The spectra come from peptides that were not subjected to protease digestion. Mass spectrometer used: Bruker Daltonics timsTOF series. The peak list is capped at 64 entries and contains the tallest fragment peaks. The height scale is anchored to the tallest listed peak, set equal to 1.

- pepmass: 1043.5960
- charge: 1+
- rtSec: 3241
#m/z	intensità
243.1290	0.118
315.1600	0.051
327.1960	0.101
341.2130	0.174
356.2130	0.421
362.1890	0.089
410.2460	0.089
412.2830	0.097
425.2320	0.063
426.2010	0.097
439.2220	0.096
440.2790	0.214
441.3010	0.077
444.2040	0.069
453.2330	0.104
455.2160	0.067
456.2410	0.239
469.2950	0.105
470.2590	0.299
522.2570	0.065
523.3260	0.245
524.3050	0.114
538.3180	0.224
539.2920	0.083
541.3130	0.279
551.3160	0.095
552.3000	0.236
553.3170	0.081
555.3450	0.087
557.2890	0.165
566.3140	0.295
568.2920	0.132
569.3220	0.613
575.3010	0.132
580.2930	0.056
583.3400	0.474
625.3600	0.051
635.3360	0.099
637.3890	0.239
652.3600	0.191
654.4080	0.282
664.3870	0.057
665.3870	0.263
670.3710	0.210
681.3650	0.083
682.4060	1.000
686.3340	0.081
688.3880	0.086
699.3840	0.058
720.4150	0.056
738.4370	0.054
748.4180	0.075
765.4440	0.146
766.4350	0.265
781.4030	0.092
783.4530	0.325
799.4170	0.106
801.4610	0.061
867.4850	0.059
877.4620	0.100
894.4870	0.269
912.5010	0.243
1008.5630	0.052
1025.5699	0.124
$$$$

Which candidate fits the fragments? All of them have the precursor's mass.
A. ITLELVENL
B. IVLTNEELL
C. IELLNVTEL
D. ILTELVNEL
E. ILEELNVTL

Answer: C

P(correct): 99%
Peak assignments:
| m/z | ion |
|---|---|
| 243.1290 | b2 |
| 315.1600 | internal NVT |
| 327.1960 | internal LNV |
| 341.2130 | internal LLN |
| 356.2130 | b3 |
| 362.1890 | y3 |
| 440.2790 | internal LLNV |
| 441.3010 | a4 |
| 444.2040 | internal NVTE |
| 469.2950 | b4 |
| 470.2590 | internal ELLN |
| 555.3450 | a5 |
| 557.2890 | y5-H2O |
| 566.3140 | b5-NH3 |
| 575.3010 | y5 |
| 583.3400 | b5 |
| 654.4080 | a6 |
| 664.3870 | b6-H2O |
| 665.3870 | b6-NH3 |
| 670.3710 | y6-H2O |
| 682.4060 | b6 |
| 688.3880 | y6 |
| 765.4440 | b7-H2O |
| 766.4350 | b7-NH3 |
| 783.4530 | b7 |
| 801.4610 | y7 |
| 894.4870 | b8-H2O |
| 912.5010 | b8 |
| 1025.5699 | parent-H2O |